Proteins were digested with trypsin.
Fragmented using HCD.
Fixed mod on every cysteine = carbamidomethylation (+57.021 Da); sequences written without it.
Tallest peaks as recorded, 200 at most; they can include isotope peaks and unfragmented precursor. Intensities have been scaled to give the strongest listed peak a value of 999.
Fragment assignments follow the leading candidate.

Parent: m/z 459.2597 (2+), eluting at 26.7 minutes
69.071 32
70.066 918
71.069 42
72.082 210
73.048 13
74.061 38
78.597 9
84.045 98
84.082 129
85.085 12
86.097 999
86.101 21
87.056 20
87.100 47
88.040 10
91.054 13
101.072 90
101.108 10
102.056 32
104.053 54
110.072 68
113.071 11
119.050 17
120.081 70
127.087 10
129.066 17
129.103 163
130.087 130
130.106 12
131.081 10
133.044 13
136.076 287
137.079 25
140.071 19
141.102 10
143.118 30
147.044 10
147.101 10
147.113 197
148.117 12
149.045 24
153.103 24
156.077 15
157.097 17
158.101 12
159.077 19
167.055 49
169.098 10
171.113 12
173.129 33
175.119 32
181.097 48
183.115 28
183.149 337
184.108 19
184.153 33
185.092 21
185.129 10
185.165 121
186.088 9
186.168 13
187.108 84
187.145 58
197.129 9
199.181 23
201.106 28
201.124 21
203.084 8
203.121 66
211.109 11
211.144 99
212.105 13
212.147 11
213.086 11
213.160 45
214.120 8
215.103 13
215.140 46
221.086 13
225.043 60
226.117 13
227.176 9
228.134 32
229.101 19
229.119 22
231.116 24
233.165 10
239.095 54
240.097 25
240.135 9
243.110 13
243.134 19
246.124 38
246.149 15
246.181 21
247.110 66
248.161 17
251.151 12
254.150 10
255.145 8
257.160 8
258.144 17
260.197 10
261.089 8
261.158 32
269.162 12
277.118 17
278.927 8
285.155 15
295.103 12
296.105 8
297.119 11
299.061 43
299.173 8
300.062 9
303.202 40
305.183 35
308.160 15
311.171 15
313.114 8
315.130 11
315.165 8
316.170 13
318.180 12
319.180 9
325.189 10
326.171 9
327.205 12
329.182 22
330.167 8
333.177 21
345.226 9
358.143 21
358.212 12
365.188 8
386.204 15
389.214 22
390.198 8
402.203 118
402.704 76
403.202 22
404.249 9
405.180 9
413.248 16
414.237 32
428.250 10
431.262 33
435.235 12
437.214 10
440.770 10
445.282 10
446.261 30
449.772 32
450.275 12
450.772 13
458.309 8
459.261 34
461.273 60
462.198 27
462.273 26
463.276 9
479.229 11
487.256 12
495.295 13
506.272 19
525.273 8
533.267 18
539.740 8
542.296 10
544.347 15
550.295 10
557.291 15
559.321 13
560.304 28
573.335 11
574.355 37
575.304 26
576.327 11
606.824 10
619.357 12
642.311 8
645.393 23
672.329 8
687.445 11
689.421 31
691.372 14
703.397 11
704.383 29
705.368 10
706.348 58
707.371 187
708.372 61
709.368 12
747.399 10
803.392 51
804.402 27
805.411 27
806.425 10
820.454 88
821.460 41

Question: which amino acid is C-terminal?
K, that is, lysine.

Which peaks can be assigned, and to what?
y1 = 147.113, y2 = 246.181, y3 = 303.202, y4 = 431.262, y5 = 560.304, y6 = 707.371, y7 = 820.454, b2 = 211.144, b3 = 358.212, b4 = 487.256, b6 = 672.329, y1-H2O = 129.103, y1-NH3 = 130.087, y4-H2O = 413.248, y4-NH3 = 414.237, y5-H2O = 542.296, a2 = 183.149, precursor++ = 459.261, int GV = 157.097, int QG = 186.088, int LF-CO = 233.165, int LF = 261.158, int FE = 277.118, int QGV = 285.155, int EQG-H2O = 297.119, int EQG = 315.130, int FEQG = 462.198, imm P = 70.066, imm V = 72.082, imm E-H2O = 84.045, imm K-NH3 = 84.082, imm L/I = 86.097, imm Q = 101.072, imm K = 101.108, imm E = 102.056, imm F = 120.081, imm P isotope = 71.069, imm K-NH3 isotope = 85.085, imm L/I isotope = 87.100, y1-H2O isotope = 130.106, y1 isotope = 148.117, a2 isotope = 184.153, b2 isotope = 212.147, y6 isotope = 708.372, y6 2nd isotope = 709.368, y7 isotope = 821.460

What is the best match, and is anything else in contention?
PLFEQGVK (confidence 99%)

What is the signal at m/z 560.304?
m/z 560.304 is identified as y5, representing the last 5 residues (EQGVK), charge 1+.

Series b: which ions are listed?
b2, b3, b4 and b6.

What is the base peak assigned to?
The identity of the m/z 86.097 peak is imm L/I: the immonium ion of leucine or isoleucine.